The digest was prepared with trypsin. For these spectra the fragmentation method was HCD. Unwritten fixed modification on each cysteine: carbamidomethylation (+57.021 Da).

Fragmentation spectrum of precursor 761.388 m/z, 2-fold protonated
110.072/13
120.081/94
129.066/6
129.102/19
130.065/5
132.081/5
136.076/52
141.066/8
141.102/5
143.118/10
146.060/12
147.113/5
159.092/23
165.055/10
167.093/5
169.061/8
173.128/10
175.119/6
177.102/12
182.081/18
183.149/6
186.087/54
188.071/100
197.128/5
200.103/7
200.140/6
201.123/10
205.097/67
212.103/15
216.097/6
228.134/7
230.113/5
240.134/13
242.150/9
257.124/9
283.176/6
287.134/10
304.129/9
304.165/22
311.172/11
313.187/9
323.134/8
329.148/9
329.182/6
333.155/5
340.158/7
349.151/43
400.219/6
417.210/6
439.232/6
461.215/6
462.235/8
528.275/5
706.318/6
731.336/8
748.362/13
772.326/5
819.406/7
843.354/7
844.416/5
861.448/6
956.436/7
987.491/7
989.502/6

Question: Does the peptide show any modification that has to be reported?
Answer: No, none.

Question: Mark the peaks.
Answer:
  205.097 y_1
  304.165 y_2
  186.087 b_2
  349.151 b_3
  462.235 b_4
  748.362 b_7
  861.448 b_8
  989.502 b_9
  169.061 b_2-NH3
  731.336 b_7-NH3
  844.416 b_8-NH3
  212.103 AGT-H2O internal
  230.113 AGT internal
  257.124 QAG internal
  287.134 SQA internal
  311.172 LSQ-H2O internal
  313.187 QAL internal
  329.182 LSQ internal
  400.219 LSQA internal
  136.076 Imm-Y
  159.092 Imm-W

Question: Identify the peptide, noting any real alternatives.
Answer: {"ANYLSQALQAGTVW": "99%"}

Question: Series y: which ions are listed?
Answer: y1 and y2.

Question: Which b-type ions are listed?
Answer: b2, b3, b4, b7, b8 and b9.

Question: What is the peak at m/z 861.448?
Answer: The peak at m/z 861.448 is assigned to b_8, which represents the first 8 residues (ANYLSQAL), charge 1+.